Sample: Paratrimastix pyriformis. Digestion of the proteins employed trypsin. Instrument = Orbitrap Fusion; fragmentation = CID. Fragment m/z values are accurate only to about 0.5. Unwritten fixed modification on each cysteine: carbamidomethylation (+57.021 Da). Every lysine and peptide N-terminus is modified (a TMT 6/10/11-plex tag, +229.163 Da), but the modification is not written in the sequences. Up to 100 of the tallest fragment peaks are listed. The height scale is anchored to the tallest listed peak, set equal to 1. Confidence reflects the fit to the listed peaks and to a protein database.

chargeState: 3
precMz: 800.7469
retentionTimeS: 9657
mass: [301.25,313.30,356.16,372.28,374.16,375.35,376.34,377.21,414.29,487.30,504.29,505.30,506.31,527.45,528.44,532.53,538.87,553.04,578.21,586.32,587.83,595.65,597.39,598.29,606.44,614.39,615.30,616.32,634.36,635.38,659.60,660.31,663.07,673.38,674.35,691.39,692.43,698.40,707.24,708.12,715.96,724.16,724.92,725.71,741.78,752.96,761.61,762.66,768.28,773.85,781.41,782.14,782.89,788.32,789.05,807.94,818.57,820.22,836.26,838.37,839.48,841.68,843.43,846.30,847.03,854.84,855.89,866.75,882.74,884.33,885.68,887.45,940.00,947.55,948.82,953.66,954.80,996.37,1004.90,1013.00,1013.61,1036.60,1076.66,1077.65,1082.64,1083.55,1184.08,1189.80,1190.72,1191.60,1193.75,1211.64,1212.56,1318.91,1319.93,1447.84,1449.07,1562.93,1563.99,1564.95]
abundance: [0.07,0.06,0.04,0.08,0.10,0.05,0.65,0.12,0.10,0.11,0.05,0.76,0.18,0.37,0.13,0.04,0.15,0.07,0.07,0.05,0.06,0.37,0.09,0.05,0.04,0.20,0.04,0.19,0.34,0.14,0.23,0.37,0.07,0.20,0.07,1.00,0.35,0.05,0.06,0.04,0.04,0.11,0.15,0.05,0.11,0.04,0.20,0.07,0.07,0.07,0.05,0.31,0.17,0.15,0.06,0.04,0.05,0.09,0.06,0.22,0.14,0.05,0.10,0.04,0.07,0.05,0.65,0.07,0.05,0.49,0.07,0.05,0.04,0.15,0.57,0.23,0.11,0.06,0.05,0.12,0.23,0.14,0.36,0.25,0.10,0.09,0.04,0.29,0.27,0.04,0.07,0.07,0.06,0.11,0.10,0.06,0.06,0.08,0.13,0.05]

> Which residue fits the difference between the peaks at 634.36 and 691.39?
The gap amounts to 57.03; the matching residue is glycine (G) at residue mass 57.02.

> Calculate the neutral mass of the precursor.
Evaluating 3 × (m/z − 1.00728) gives 2399.219 Da.

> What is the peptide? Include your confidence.
ALLSFGEEIEEDFGEEK [99%]

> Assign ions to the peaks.
b1 (301.25), y1 (376.34), y1 isotope (377.21), b2 (414.29), y2-H2O (487.30), y2 (505.30), y2 isotope (506.31), b3 (527.45), b3 isotope (528.44), b8^2 (538.87), b9^2 (595.65), y8-H2O^2 or b4-NH3 (597.39), y8^2 (606.44), b4 (614.39), b4 isotope (615.30), y3-H2O (616.32), y3 (634.36), y3 isotope (635.38), b10^2 (660.31), y9^2 (663.07), y4-H2O (673.38), y4-H2O isotope (674.35), y4 (691.39), y4 isotope (692.43), b5 (761.61), b5 isotope (762.66), b12^2 (782.14), y11-H2O^2 (782.89), b6 (818.57), y5 (838.37), y5 isotope (839.48), b13^2 (855.89), b14^2 (884.33), b7 (947.55), b15^2 (948.82), y6 (953.66), y6 isotope (954.80), b16^2 (1013.00), b8 (1076.66), b8 isotope (1077.65), y7 (1082.64), b9 (1189.80), y8 (1211.64), y8 isotope (1212.56), b10 (1318.91), b10 isotope (1319.93), b11 (1447.84), b12 (1562.93)

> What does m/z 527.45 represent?
The signal at m/z 527.45 is annotated b3: the first 3 residues (ALL), charge 1+.

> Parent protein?
Peptidyl-prolyl cis-trans isomerase CYP57 (PAPYR_8161, A0ABQ8UCT5), residues 374 to 390.

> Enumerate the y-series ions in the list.
y1, y2, y3, y4, y5, y6, y7, y8 and y9.

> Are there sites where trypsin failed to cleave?
The peptide contains none.